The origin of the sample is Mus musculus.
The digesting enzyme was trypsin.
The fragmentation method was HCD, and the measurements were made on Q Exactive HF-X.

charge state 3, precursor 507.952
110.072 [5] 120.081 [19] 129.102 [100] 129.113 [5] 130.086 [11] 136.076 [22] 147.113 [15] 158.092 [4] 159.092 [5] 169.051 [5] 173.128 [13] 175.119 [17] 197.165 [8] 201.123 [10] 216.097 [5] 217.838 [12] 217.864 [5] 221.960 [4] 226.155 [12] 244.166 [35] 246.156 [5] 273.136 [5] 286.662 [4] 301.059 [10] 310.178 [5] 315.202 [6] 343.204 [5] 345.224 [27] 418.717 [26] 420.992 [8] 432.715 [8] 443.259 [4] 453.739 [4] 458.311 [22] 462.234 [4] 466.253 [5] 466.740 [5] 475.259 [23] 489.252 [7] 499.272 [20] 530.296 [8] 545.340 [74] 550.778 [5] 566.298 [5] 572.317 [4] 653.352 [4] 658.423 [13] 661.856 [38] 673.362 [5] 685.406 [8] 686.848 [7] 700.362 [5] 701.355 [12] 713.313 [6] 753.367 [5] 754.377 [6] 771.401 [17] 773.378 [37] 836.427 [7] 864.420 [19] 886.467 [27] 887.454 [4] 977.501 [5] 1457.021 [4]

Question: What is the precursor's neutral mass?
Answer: 1520.834 Da, the result of (m/z minus 1.00728) times 3.

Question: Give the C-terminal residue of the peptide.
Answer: Arginine, R.

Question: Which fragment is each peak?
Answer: 175.12 = y(1), 246.16 = y(2), 345.22 = y(3), 458.31 = y(4), 545.34 = y(5), 658.42 = y(6), 661.86 = y(11)++, 572.32 = b(5), 286.66 = b(5)++, 701.36 = b(6), 864.42 = b(7), 432.72 = b(7)++, 977.50 = b(8), 489.25 = b(8)++, 158.09 = y(1)-NH3, 653.35 = y(11)-NH3++, 673.36 = a(6), 836.43 = a(7), 129.11 = imm(R), 136.08 = imm(Y)

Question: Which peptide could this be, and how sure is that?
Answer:
#1 AKTRDEYLSLVAR (very strong)